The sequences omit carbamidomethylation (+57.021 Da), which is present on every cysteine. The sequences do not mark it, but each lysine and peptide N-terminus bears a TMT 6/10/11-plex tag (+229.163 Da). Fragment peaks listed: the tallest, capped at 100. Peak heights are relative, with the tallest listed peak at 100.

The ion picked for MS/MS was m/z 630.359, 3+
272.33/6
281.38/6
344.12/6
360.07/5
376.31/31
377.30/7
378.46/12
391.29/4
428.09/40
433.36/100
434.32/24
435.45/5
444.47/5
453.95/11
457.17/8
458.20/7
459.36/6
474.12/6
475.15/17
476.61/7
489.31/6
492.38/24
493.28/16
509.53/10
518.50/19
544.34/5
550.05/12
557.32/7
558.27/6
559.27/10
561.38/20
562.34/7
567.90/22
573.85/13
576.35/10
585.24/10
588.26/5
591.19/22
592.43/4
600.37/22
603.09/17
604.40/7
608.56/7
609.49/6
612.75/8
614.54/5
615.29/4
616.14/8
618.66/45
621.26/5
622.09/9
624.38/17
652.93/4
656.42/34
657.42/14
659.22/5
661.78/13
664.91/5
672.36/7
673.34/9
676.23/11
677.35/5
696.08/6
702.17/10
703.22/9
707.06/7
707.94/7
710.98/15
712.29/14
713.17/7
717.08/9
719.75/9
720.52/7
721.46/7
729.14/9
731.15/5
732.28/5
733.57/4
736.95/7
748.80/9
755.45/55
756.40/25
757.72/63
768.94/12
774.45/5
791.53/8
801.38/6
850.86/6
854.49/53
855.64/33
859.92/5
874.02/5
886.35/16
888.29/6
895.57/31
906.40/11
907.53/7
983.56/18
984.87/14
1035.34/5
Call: LTLVVVEDDDQGK
Match probability: 99%
Other possibilities: none
Mods: only the fixed ones
Share of listed intensity explained: 52%
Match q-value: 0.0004
Taxon: Homo sapiens
Measured neutral mass: 1888.055 Da
Fragment assignments: {"376.31": "y1", "377.30": "y1 isotope", "428.09": "b6++", "433.36": "y2", "434.32": "y2 isotope", "453.95": "y6++", "492.38": "b7++", "518.50": "y7++", "550.05": "b8++", "557.32": "b3", "561.38": "y3", "562.34": "y3 isotope", "567.90": "y8++", "624.38": "p-H2O+++", "656.42": "b4", "657.42": "b4 isotope", "676.23": "y4", "677.35": "y4 isotope", "729.14": "b11++", "755.45": "b5", "756.40": "b5 isotope", "757.72": "b12++", "791.53": "y5", "854.49": "b6", "855.64": "b6 isotope", "906.40": "y6", "907.53": "y6 isotope", "983.56": "b7", "1035.34": "y7"}

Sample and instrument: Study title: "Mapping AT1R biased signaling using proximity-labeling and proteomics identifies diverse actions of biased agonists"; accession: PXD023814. The sample was taken from Homo sapiens. The sample: material: cells (streptavidin-enriched proximity-labeled proteins); genotype: doxycycline-inducible AT1R-APEX overexpression; extract: biotin-streptavidin enrichment; method: TMT multiplexed labeling, Orbitrap. Peptides were generated by digestion with trypsin. The peptide ions were fragmented by CID. Fragment m/z values are accurate only to about 0.5.